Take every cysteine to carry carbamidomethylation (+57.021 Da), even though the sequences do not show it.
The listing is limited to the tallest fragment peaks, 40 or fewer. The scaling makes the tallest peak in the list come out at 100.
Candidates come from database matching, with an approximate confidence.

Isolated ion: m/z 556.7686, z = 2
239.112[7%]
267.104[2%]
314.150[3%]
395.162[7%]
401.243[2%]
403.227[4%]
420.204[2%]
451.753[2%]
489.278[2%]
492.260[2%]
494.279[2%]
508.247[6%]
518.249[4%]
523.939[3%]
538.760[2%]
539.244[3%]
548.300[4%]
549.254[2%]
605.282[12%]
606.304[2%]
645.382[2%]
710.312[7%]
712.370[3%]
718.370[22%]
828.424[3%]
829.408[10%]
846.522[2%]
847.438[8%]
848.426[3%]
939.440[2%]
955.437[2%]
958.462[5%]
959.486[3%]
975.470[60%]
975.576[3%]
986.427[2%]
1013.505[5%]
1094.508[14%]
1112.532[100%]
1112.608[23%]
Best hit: HEQISDLDR
Probability: 99%
Next best: nothing close
PTMs: none
Monoisotopic mass: 1111.5258 Da
Error: -2.8 ppm
Matched intensity: 42%
Bond coverage: 6 of 8
Source protein: Tripeptidyl-peptidase 2 (Tpp2, Q64514)
Taxon: Mus musculus
Neutral mass: 1111.523 Da
What each peak is: 239.112 (a2), 267.104 (b2), 395.162 (b3), 403.227 (y3), 508.247 (b4), 518.249 (y4), 605.282 (y5), 710.312 (b6), 718.370 (y6), 828.424 (y7-H2O), 829.408 (y7-NH3), 958.462 (y8-NH3), 975.470 (y8)

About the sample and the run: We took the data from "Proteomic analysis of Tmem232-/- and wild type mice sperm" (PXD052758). Taxonomy: Mus musculus. Sample details: material: sperm from caudal epididymis; time: 8 weeks old; multiplexed genotypes: Tmem232 knockout and wild type. Enzymatic digestion was performed using trypsin. Instrument of acquisition: timsTOF Pro. Processing: isotope clusters collapsed and converted to charge 1; other peaks left as measured.